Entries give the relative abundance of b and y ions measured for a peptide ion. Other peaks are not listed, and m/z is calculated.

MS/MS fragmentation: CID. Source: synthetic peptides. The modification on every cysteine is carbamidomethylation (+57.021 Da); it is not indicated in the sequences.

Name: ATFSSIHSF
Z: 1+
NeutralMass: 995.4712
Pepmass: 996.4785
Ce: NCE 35
ProductMz|rel_int|annotation
320.160|0.032|b3
390.177|0.463|y3
407.193|0.020|b4
494.225|0.014|b5
503.261|0.059|y4
590.293|0.065|y5
607.309|0.047|b6
677.325|0.119|y6
744.367|0.876|b7
824.394|0.121|y7
831.400|1.000|b8
925.441|0.016|y8
//

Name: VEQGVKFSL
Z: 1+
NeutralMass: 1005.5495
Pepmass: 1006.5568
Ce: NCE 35
ProductMz|rel_int|annotation
357.177|0.038|b3
366.202|0.017|y3
414.198|0.089|b4
494.297|0.402|y4
513.267|0.372|b5
593.366|0.063|y5
641.362|0.123|b6
650.387|0.137|y6
778.446|0.103|y7
788.430|1.000|b7
875.462|0.423|b8
907.488|0.025|y8
//

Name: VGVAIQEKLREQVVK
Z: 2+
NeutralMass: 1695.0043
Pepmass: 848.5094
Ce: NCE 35
ProductMz|rel_int|annotation
256.166|0.040|b3
327.203|0.177|b4
345.250|0.046|y3
413.245|0.038|b8^2
436.272|0.026|y7^2
440.287|0.087|b5
473.308|0.252|y4
547.838|0.025|b10^2
564.840|0.008|y9^2
568.345|0.076|b6
602.351|0.149|y5
612.359|0.201|b11^2
628.870|0.092|y10^2
676.388|0.267|b12^2
685.412|0.123|y11^2
697.388|0.093|b7
720.930|0.254|y12^2
725.922|0.434|b13^2
758.452|0.363|y6
770.464|0.195|y13^2
775.457|1.000|b14^2
798.975|0.164|y14^2
825.483|0.238|b8
871.536|0.263|y7
938.567|0.194|b9
999.631|0.181|y8
1094.668|0.329|b10
1128.674|0.244|y9
1223.711|0.351|b11
1256.732|0.211|y10
1351.769|0.154|b12
1369.816|0.088|y11
1440.853|0.005|y12
1450.838|0.200|b13
1549.906|0.130|b14
//